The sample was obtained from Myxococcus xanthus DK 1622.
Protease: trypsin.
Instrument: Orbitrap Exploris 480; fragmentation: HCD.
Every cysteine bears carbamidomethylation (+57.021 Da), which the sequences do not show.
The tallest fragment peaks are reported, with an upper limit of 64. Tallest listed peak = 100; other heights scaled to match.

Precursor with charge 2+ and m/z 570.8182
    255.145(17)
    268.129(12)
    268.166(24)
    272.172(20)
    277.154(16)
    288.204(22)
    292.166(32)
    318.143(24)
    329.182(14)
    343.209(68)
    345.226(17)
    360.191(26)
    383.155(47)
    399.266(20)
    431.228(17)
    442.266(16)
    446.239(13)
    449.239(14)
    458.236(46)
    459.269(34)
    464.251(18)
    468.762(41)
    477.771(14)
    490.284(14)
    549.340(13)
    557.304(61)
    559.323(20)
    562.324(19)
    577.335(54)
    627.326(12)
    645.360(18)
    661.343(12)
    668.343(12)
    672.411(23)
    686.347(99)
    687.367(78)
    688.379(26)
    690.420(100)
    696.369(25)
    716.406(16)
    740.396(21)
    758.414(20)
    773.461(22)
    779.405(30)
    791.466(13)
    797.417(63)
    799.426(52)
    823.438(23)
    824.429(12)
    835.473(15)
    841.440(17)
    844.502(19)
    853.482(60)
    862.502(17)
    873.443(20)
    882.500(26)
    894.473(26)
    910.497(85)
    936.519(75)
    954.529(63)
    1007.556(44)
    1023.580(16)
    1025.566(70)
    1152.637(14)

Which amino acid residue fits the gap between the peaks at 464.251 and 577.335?
A residue mass of 113.084, that of leucine or isoleucine (L/I), matches the observed gap of 113.084.

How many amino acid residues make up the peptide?
The peptide has 10 residues.

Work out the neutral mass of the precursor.
A neutral mass of 1139.622 Da follows from (m/z − 1.00728) × 2.

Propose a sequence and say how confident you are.
YKATILYTAP, near certain

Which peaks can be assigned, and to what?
{"b2+": 292.166, "b4-H2O+": 446.239, "int LYTA": 449.239, "b4+": 464.251, "b8-H2O++": 468.762, "b8++": 477.771, "a5+": 549.340, "b5-H2O+": 559.323, "b5+": 577.335, "b6-H2O+": 672.411, "b6+": 690.420, "b7-H2O+": 835.473, "b7+": 853.482, "b8-H2O+": 936.519, "b8+": 954.529, "b9-H2O+": 1007.556, "b9+": 1025.566}

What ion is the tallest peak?
The peak at m/z 690.420 is the ion b6+, which here means the first 6 residues (YKATIL), charge 1+.

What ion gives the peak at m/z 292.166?
Assignment for m/z 292.166: b2+, i.e. the first 2 residues (YK), charge 1+.

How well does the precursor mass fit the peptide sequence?
We calculate m/z 570.8186, so the error is -0.7 ppm.